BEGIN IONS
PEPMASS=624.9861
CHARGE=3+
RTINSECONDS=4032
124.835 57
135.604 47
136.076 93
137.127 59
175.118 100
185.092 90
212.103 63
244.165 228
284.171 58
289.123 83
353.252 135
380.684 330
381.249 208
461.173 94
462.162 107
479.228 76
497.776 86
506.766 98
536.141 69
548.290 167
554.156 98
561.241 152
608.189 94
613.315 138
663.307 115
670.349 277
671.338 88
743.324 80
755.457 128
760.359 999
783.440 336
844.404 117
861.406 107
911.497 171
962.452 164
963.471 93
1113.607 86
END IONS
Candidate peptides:
* LRDDLGLQTTPSQASDR (prob. 90%)
Calculated mass: 1871.9337 Da
Bonds covered: 7 of 16
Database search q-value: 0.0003
Measured neutral mass: 1871.936 Da
Order not fixed by the main ion series: L1-G6, S12-D16
Fragment ions: y1 (175.118), y6 (663.307), y7 (760.359), y7^2 (380.684), y8 (861.406), y9 (962.452), b6 (670.349), b7 (783.440), b8 (911.497), b9^2 (506.766), b10 (1113.607), y7-17 (743.324), b9-18^2 (497.776), b10-18^2 (548.290), internal PS (185.092)

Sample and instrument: Sample details: organism: Saccharomyces cerevisiae. The peptides result from digestion with trypsin. Fragmentation = HCD.